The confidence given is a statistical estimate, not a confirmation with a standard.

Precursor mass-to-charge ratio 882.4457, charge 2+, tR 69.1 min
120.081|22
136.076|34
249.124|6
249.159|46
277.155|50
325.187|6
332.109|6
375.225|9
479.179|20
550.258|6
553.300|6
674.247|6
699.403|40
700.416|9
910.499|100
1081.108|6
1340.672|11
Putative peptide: LYFTDDVPNPQVLDK, 90%
Calculated mass: 1762.8778 Da
Precursor error: -0.5 ppm
Intensity explained: 93%
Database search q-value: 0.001
Residues whose order the peaks leave open: L1-Y2, T4-V7, P8-N9, P10-V12, L13-K15
Peak labels: y8 at 910.499, b2 at 277.155, a2 at 249.159, y6 at 699.403, Imm-Y at 136.076, Imm-F at 120.081, int(FTDD) at 479.179, y12 at 1340.672, y3 at 375.225, int(PQV) at 325.187, int(TDD) at 332.109, int(PQVLD) at 553.300, int(FT) at 249.124

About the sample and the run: Virions purified by sucrose gradient, lysed in 0.5% SDS at 65°C, TCA precipitated, reduced with DTT, alkylated with iodoacetamide, trypsin digested; nanoLC-MS/MS on EASY-nLC 1200 with Q Exactive Plus, Mascot search. Experimental condition: organism: Medusavirus; material: purified virus particles; extract: whole virion proteins, tryptic digest; genome: AP018495. Protease used: trypsin. Mass spectrometer used: Q Exactive Plus.